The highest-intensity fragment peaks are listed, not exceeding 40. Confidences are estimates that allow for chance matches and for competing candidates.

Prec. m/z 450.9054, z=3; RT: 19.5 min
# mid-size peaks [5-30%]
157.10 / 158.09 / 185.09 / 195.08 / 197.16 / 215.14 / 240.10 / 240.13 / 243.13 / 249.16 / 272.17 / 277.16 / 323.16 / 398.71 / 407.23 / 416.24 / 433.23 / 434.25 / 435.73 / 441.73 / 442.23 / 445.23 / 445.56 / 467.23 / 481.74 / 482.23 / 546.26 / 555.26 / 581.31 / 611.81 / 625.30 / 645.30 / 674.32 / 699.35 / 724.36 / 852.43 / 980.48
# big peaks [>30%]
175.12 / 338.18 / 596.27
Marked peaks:
- y1 +R, 175.12
- y2 +Y, 338.18
- y3 +E, 467.23
- y4 +E, 596.27
- y5 +K, 724.36
- y6 +Q, 852.43
- y7 +Q, 980.48
- y8 2+ +E, 555.26
- y9 2+ +L, 611.81
- y1-NH3, 158.09
- y7-H2O 2+, 481.74
- y7-NH3 2+, 482.23
- y8-H2O 2+, 546.26
- precursor-NH3 3+, 445.23
- int(LE-CO), 215.14
- int(LE), 243.13
- precursor-NH3 3+ isotope, 445.56
Top candidate: KLEQQKEEYR (0.99)
Elemental formula: C58H95N17O20
Bonds covered: 9 of 9
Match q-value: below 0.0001
Taxon: Bombyx mori
Stretches of unproven order: none

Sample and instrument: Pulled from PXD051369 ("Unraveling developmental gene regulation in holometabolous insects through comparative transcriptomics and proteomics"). The origin of the sample is Bombyx mori. Conditions of this sample: material: whole animal; time: pupa, day 3 post-pupation; stage: pupa. Enzyme: trypsin. Fragment spectra were generated by HCD and measured on Orbitrap Exploris 480.